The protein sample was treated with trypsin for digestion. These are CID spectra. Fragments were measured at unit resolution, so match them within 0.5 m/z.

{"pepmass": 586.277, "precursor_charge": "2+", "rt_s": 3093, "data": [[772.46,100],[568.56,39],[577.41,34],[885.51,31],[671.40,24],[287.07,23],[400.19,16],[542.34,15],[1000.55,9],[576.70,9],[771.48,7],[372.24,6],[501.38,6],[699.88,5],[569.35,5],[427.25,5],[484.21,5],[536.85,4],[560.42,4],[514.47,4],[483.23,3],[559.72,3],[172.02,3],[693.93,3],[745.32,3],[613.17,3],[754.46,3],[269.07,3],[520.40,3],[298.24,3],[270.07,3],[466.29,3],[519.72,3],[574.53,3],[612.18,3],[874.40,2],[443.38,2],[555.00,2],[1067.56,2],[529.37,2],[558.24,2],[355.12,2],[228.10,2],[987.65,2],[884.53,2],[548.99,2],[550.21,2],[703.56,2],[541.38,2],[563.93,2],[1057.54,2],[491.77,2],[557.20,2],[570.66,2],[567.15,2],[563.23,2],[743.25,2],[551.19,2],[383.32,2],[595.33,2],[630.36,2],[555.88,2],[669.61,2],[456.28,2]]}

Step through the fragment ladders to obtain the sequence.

In neutral form, the 2+ precursor at m/z 586.277 has a mass of 1170.539 Da.

y ladder, read from the C-terminal end, beginning with water plus a proton (19.018):
y ion 298.24: +279.22 = an unassigned stretch
y ion 427.25: +129.01 = E
y ion 542.34: +115.09 = D
y ion 671.40: +129.06 = E
y ion 772.46: +101.06 = T
y ion 885.51: +113.05 = L/I
y ion 1000.55: +115.04 = D
y ion 1057.54: +56.99 = G
How far from the last y ion to MH+? 114.01 = N

With a proton (1.007) as the starting point, the b ladder from the N-terminus reads:
b ion 287.07: +286.06 = an unassigned stretch
b ion 400.19: +113.12 = L/I
b ion 501.38: +101.19 = T
b ion 630.36: +128.98 = E
b ion 745.32: +114.96 = D
b ion 874.40: +129.08 = E
Final b -> MH+ less water: 279.14 = an unassigned stretch

Together the steps give NGDLTEDE[279.22], with each open stretch written as its mass. I and L are not distinguished.

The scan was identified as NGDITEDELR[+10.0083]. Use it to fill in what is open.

279.22 Da is LR[+10.0083], whose residues add up to 279.193.
Peptide mass: 1170.539 Da (calculated).

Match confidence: firm
Interpreted peaks:
269.07 → b3-H2O
287.07 → b3
298.24 → y2
372.24 → a4
400.19 → b4
427.25 → y3
443.38 → y7++
483.23 → b5-H2O
484.21 → b5-NH3
501.38 → b5
529.37 → y9++
542.34 → y4
577.41 → p-H2O++
630.36 → b6
671.40 → y5
745.32 → b7
754.46 → y6-H2O
772.46 → y6
874.40 → b8
885.51 → y7
1000.55 → y8
1057.54 → y9